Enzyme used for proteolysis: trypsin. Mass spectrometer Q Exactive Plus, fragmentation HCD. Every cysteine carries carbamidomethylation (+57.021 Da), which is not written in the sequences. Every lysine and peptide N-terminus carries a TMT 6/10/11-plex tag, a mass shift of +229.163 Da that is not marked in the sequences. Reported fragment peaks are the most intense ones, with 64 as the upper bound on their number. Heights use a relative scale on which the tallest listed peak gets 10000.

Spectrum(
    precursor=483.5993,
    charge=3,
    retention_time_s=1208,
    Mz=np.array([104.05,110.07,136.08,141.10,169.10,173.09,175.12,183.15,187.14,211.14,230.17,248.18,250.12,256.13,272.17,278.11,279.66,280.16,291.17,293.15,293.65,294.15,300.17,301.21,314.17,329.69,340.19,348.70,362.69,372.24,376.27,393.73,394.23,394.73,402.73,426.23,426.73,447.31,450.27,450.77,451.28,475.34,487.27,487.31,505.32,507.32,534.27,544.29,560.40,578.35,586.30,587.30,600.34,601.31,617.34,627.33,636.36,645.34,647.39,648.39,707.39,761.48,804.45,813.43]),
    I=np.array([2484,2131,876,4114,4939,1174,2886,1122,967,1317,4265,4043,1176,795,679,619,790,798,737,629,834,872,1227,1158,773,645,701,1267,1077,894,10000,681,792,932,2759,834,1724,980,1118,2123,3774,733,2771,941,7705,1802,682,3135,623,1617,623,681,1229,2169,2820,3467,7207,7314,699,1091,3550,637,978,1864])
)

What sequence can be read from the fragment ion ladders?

The precursor is at m/z 483.5993, its charge is 3+, and its neutral mass is 1447.776 Da.

y series, reading in from the C-terminus, initial value water plus a proton (19.018):
y1 376.27: +357.25 = K(+229.16)
y2 505.32: +129.05 = E
y3 636.36: +131.04 = M
y4 707.39: +71.03 = A
y5 804.45: +97.06 = P
Difference between MH+ and the last y ion: 644.33 = residues left unassigned

b ladder, read from the N-terminal end, beginning with a proton (1.007):
b1 301.21: +300.20 = A with the terminal +229.16
b2 372.24: +71.03 = A
b3 487.27: +115.03 = D
b4 544.29: +57.02 = G
b5 645.34: +101.05 = T
b7 813.43: +168.09 = maybe A + P; order not shown
Final b -> MH+ less water: 617.34 = residues left unassigned

AADGTPAMEK is the matched peptide, and its calculated mass is 1447.775 Da.

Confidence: 0.99
Marked peaks: 376.27: y1, 505.32: y2, 645.34: b5, 636.36: y3, 169.10: int. PA, 230.17: tag ion, 141.10: int. PA-CO, 707.39: y4, 627.33: b5-H2O, 544.29: b4, 617.34: a5, 487.27: b3, 402.73: y5^2, 104.05: immonium M, 813.43: b7, 301.21: b1, 804.45: y5, 487.31: y2-H2O, 372.24: b2, 256.13: int. GTP